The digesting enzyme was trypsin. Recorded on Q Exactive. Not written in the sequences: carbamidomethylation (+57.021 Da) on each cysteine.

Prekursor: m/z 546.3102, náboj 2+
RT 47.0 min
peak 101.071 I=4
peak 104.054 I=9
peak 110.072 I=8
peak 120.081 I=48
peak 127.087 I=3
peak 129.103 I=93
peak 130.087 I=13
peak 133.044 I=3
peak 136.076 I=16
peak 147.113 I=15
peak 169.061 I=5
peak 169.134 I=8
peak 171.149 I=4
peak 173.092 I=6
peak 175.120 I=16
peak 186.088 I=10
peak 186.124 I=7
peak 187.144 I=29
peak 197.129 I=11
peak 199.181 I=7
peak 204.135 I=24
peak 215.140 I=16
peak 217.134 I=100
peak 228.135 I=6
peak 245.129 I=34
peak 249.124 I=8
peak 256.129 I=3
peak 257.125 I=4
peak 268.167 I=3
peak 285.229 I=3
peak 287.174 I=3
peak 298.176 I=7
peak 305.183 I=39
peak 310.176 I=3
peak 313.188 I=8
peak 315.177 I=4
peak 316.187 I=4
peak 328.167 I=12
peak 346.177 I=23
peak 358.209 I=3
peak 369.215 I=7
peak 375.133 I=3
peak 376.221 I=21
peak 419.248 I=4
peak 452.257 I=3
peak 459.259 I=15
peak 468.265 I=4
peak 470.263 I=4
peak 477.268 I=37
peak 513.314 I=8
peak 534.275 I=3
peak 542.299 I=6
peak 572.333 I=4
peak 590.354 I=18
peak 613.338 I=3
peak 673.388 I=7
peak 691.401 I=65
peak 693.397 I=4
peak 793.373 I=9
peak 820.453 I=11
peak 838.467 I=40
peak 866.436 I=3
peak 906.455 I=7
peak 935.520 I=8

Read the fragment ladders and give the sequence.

The precursor has m/z 546.3102 and charge 2+, which gives a neutral mass of 1090.606 Da.

y ladder (C-terminus first), start = water + proton (19.018):
y1 147.113: +128.095 = K
y2 204.135: +57.022 = G
y3 305.183: +101.048 = T
y4 376.221: +71.038 = A
y5 477.268: +101.047 = T
y6 590.354: +113.086 = L/I
y7 691.401: +101.047 = T
y8 838.467: +147.066 = F
y9 935.520: +97.053 = P
Interval from the last y ion to the full peptide (MH+): 156.09 = a gap that fits R, or G + V (order open)

These steps get as far as [156.09 Da]PFTLTATGK, leaving the gaps open. Mass does not tell L from I, so L stands for either.

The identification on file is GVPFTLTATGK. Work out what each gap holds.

GV accounts for the 156.09 gap (calc. 156.090).
Whole peptide: calculated 1090.602 Da, measured 1090.606.

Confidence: high, 99%
Identified fragments: 147.113 = y1, 204.135 = y2, 305.183 = y3, 376.221 = y4, 477.268 = y5, 590.354 = y6, 691.401 = y7, 838.467 = y8, 935.520 = y9, 468.265 = y9^2, 130.087 = y1-NH3, 186.124 = y2-H2O, 287.174 = y3-H2O, 358.209 = y4-H2O, 459.259 = y5-H2O, 673.388 = y7-H2O, 820.453 = y8-H2O, 129.103 = a2, 169.134 = int(VP-CO), 173.092 = int(TA), 187.144 = int(TL-CO), 197.129 = int(VP), 215.140 = int(TL), 217.134 = int(PF-CO), 245.129 = int(PF), 249.124 = int(FT), 298.176 = int(TLT-H2O), 316.187 = int(TLT), 328.167 = int(PFT-H2O), 346.177 = int(PFT), 120.081 = immonium F